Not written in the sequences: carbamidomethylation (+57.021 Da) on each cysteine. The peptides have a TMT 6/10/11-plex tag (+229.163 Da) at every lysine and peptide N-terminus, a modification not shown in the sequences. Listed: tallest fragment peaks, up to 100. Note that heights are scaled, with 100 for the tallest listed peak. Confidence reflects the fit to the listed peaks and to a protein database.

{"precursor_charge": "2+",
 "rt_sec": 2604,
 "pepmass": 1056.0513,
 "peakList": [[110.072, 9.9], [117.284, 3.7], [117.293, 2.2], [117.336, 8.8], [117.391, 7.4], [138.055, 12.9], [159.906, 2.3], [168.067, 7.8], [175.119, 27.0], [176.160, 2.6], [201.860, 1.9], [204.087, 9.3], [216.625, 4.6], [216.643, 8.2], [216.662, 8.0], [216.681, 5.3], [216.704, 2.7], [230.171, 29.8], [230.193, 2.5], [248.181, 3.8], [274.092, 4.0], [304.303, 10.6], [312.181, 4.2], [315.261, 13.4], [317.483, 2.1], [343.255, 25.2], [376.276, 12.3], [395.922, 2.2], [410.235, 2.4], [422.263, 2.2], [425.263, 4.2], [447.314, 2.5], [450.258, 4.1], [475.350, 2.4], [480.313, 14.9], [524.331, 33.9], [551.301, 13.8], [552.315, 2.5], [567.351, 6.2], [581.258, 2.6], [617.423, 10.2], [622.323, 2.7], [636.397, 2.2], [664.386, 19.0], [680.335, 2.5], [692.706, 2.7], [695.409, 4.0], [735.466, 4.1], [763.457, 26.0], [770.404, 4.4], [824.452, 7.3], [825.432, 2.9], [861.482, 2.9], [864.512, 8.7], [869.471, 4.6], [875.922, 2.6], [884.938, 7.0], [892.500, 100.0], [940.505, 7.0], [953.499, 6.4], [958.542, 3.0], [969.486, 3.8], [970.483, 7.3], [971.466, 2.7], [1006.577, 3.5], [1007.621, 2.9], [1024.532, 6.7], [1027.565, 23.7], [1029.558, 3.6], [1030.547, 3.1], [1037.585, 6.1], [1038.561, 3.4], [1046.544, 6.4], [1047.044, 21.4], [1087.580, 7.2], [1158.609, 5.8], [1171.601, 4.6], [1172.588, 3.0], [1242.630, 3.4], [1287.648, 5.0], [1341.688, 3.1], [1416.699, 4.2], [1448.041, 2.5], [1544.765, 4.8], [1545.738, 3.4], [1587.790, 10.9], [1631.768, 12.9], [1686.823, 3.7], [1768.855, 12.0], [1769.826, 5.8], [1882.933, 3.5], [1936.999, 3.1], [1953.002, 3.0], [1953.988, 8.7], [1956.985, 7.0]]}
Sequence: IHSQEEAFAVMDVLHR
Certainty: 0.99
Not ruled out: none found
Mods: only the fixed ones
Monoisotopic mass: 2110.0832 Da
Mass error: +2.3 ppm
Explained intensity: 42%
Cleavages seen: 14 of 15
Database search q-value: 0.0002
Neutral mass: 2110.088 Da
Fragment matches:
110.072	imm. H
175.119	y1
230.171	intact tag
312.181	y2
315.261	a1
343.255	b1
425.263	y3
480.313	b2
524.331	y4
567.351	b3
622.323	y5-NH3
695.409	b4
770.404	y6
824.452	b5
869.471	y7
875.922	y15-H2O++
884.938	y15++
940.505	y8
953.499	b6
1024.532	b7
1047.044	precursor-H2O++
1087.580	y9
1158.609	y10
1171.601	b8
1242.630	b9
1287.648	y11
1341.688	b10
1416.699	y12
1544.765	y13
1587.790	b12
1631.768	y14
1686.823	b13
1768.855	y15
1936.999	b15

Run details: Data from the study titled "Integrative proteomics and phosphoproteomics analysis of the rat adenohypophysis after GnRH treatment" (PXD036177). Material from Rattus norvegicus was analysed. The sample: material: adenohypophysis; multiplexed conditions: negative control and GnRH (gonadorelin) treated. Digestion: trypsin. Instrument used: Q Exactive HF. Fragmentation used: HCD.